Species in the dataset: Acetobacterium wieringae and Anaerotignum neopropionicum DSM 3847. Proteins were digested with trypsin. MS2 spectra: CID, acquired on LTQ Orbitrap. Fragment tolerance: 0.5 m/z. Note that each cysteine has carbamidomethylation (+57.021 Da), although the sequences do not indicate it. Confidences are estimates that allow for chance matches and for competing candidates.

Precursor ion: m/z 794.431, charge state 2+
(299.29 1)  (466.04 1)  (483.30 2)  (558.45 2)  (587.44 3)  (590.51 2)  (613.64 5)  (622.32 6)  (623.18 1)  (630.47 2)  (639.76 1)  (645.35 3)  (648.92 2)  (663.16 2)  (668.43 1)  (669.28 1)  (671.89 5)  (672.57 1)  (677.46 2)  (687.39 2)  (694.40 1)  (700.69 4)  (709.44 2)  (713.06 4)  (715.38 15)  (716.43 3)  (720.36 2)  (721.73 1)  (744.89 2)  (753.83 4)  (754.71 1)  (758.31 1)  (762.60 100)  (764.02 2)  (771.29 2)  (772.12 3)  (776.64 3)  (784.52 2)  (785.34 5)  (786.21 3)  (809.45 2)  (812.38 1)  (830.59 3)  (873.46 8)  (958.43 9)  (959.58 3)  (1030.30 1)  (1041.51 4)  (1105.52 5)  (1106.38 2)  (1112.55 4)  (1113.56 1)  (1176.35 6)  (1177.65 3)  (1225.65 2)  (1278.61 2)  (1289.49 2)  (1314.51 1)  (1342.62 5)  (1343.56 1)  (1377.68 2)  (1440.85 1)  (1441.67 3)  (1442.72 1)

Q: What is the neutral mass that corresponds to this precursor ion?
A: 1586.847 Da, from (m/z − 1.00728) × 2.

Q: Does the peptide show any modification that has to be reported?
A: Yes, modified as follows: oxidation on M6.

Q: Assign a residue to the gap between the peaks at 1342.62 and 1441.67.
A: The peaks are 99.05 apart, matching valine (V) with residue mass 99.07.

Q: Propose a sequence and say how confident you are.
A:
1. VAQIAM(+15.99)GADKNQVVK (prob. 99%)

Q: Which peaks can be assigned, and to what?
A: {"587.44": "y5", "715.38": "y6", "830.59": "y7", "958.43": "y9", "1105.52": "y10", "1289.49": "y12", "645.35": "y12 2+", "709.44": "y13 2+", "483.30": "b5", "873.46": "b9", "1342.62": "b13", "1441.67": "b14", "785.34": "parent-H2O 2+", "716.43": "y6 iso1", "959.58": "y9 iso1", "1106.38": "y10 iso1", "1343.56": "b13 iso1", "1442.72": "b14 iso1"}

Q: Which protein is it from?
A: Pyruvate:ferredoxin oxidoreductase (nifJ_3, A0A136WEC6, Anaerotignum neopropionicum), residues 1043 to 1057.

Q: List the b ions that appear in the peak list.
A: b5, b9, b13 and b14.

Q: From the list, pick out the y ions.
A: y5, y6, y7, y9, y10, y12 and y13.